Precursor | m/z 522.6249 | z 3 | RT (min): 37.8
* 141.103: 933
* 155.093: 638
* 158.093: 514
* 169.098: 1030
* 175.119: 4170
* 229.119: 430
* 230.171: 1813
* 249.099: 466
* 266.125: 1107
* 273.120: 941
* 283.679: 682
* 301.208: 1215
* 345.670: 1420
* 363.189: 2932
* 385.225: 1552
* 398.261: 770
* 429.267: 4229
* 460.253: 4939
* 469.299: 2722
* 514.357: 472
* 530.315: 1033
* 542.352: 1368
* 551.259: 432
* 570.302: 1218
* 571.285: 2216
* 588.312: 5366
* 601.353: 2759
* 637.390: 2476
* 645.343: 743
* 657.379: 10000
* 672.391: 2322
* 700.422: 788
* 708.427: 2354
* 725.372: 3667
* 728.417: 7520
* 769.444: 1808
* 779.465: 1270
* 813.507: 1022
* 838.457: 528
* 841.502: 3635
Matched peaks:
| m/z | ion |
|---|---|
| 175.119 | y1 +R |
| 460.253 | y4 +GID |
| 588.312 | y5 +Q |
| 725.372 | y6 +H |
| 363.189 | y6^2+ |
| 838.457 | y7 +L |
| 301.208 | b1 +(tmt)-A |
| 429.267 | b2 +Q |
| 542.352 | b3 +I |
| 657.379 | b4 +D |
| 728.417 | b5 +A |
| 841.502 | b6 +L |
| 158.093 | y1-17 |
| 273.120 | y2-17 |
| 385.225 | y3-18 |
| 570.302 | y5-18 |
| 571.285 | y5-17 |
| 514.357 | a3 |
| 700.422 | a5 |
| 813.507 | a6 |
| 229.119 | internal ID |
| 266.125 | internal HQ |
| 230.171 | whole tag |
Best hit: (tmt)-AQIDALHQGIDR (99%)
Cleavages seen: 9 of 11

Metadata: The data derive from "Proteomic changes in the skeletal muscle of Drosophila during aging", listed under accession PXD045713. Derived from Drosophila melanogaster. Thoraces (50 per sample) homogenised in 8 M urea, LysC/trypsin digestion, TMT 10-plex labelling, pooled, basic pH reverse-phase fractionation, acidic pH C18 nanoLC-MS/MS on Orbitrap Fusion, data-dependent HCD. Recorded for this sample: run type: fraction series; strain: w1118; material: thorax (skeletal muscle), male; mixed conditions: age 1 week and 8 weeks; fraction: 13. Protein cleavage by trypsin. Instrument and fragmentation method: Orbitrap Fusion, HCD.